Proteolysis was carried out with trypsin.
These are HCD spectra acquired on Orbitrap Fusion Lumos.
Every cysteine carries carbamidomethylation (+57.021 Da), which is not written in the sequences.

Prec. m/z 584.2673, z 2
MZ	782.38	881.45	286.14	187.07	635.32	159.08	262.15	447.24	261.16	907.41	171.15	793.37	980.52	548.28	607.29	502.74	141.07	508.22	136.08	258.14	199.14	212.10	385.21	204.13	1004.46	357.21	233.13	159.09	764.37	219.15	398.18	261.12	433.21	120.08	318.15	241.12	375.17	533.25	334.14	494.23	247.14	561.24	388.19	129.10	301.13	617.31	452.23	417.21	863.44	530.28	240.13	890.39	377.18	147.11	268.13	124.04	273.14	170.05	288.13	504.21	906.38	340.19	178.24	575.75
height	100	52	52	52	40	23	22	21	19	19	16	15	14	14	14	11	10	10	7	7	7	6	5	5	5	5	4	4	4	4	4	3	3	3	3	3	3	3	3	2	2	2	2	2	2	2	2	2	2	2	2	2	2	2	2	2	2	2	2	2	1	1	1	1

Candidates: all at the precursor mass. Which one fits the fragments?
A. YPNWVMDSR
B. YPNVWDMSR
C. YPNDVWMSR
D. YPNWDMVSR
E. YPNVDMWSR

(A)
Matches among the b and y ions: 12 for A, 9 for B, 8 for C, 10 for D and 8 for E.

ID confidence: near certain, 99%
Explained peaks: y2 = 262.15, y7 = 907.41, y6 = 793.37, y5 = 607.29, y8^2+ = 502.74, y4 = 508.22, imm. Y = 136.08, y8 = 1004.46, a2 = 233.13, imm. W = 159.09, int PNW = 398.18, b2 = 261.12, b3 = 375.17, a4 = 533.25, b4 = 561.24, y7-NH3 = 890.39, y3 = 377.18, b7 = 906.38, precursor-NH3^2+ = 575.75
Likely interfering peptide: GEVVFSTWGGK/2 at m/z 583.80, with y1 = 147.11, b2 = 187.07, y2 = 204.13, y3 = 261.16, b3 = 286.14, b4 = 385.21, y4 = 447.24, y5 = 548.28, y6 = 635.32, y7 = 782.38, y8 = 881.45, y9 = 980.52